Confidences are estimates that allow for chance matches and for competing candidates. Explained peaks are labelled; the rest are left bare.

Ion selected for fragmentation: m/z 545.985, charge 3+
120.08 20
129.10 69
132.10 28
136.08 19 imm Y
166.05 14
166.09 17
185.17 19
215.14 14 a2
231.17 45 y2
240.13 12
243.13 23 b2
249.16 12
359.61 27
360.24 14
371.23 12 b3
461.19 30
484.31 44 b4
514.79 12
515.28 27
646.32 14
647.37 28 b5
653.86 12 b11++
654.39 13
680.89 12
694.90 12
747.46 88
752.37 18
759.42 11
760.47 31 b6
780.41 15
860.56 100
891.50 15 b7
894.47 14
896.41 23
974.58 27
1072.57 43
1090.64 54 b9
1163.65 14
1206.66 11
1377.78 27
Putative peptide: IEKIYIMKADTVIV (very high, 99%)
Mods: none
Chemical formula: C76H130N16O21S
Cleavages seen: 9 of 13
Organism: Homo sapiens
Order not shown by the fragments: I1-E2, K8-A9, D10-T11, I13-V14

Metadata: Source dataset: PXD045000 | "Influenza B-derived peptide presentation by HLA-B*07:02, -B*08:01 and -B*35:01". Organism: Homo sapiens. Recorded for this sample: strain: C1R.B*07:02; material: B-lymphoblastoid cells; genotype: transfected with HLA-B*07:02; treatment: uninfected; extract: HLA class I peptides immunopurified with W6/32 antibody; fraction: pool 6. The workflow contained no protease digestion step. MS instrument: Q Exactive.